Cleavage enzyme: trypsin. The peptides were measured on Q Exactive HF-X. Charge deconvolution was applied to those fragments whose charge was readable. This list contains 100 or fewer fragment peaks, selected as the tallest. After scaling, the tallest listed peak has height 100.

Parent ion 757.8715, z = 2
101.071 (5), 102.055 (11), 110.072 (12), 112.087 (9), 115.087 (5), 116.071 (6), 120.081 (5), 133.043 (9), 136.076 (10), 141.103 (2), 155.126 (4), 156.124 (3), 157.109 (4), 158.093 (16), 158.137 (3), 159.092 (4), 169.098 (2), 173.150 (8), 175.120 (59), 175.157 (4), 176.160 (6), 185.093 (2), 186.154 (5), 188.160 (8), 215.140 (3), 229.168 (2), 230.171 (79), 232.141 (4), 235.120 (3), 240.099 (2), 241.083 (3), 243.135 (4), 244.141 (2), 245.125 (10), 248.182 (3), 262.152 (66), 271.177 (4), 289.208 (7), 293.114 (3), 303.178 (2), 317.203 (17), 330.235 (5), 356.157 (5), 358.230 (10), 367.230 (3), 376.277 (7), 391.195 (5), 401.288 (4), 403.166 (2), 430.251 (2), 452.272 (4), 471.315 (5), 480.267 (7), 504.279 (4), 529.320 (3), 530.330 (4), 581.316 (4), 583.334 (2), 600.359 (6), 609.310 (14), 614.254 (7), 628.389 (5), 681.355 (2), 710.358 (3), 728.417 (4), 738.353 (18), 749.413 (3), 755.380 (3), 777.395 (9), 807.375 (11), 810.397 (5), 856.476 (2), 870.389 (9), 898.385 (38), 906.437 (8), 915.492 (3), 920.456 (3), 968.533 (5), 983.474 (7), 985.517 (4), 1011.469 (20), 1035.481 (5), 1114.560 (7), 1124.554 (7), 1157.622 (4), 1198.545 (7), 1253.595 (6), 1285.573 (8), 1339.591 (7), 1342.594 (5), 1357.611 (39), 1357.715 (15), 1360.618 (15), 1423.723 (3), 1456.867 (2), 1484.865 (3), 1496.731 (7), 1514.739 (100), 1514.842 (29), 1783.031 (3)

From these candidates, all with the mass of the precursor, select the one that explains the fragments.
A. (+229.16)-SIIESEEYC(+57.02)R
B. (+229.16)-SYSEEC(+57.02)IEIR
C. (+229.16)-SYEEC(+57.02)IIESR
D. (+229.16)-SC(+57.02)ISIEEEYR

Candidate C: (+229.16)-SYEEC(+57.02)IIESR. A count of matched b and y ions gives 3 for A, 6 for B, 16 for C and 3 for D.

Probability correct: 99%
Labelled peaks:
102.055	imm E
112.087	imm R-NH3
133.043	imm C(cam)
136.076	imm Y
157.109	y1-H2O
158.093	y1-NH3
175.120	y1
230.171	intact tag
244.141	y2-H2O
245.125	y2-NH3
262.152	y2
289.208	a1
317.203	b1
391.195	y3
403.166	internal EC(+57.02)I
452.272	a2
480.267	b2
504.279	y4
581.316	a3
609.310	b3
710.358	a4
738.353	b4
777.395	y6
870.389	a5
898.385	b5
906.437	y7
983.474	a6
1011.469	b6
1035.481	y8
1124.554	b7
1198.545	y9
1253.595	b8
1514.739	precursor